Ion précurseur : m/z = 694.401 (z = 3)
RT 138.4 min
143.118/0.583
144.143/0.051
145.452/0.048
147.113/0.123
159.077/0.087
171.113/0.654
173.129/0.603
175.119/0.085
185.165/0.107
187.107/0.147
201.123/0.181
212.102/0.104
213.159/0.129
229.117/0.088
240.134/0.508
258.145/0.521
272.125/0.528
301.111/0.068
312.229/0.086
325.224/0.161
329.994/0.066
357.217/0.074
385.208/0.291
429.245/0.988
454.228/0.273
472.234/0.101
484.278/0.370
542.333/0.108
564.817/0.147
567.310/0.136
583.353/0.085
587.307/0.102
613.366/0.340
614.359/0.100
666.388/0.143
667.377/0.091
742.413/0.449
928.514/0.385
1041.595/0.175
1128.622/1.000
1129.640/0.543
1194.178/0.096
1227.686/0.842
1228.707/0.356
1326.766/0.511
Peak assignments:
147.113 → y1 +K
429.245 → y4 +PNA
542.333 → y5 +L
613.366 → y6 +A
742.413 → y7 +E
928.514 → y8 +K[Carboxymethyl]
1041.595 → y9 +I
1128.622 → y10 +S
564.817 → y10^2+
1227.686 → y11 +V
614.359 → y11^2+
1326.766 → y12 +V
171.113 → b2 +VA
258.145 → b3 +S
201.123 → y2-17
240.134 → b3-18
143.118 → a2
159.077 → int(AS)
185.165 → int(VI-28)
187.107 → int(VS)
212.102 → int(PN)
213.159 → int(VI)
272.125 → int(GDV)
312.229 → int(VIV)
385.208 → int(IGDV)
Top candidate: VASIGDVIVVSIK[Carboxymethyl]EALPNAK
Probability: 75%
Other contenders: none

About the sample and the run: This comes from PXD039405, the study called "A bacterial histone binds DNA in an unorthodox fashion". Experimental condition: organism: Bdellovibrio bacteriovorus; material: cells; extract: whole cell extract; method: Q Exactive, HCD, 120 min gradient. Enzyme: trypsin. Ions fragmented via HCD.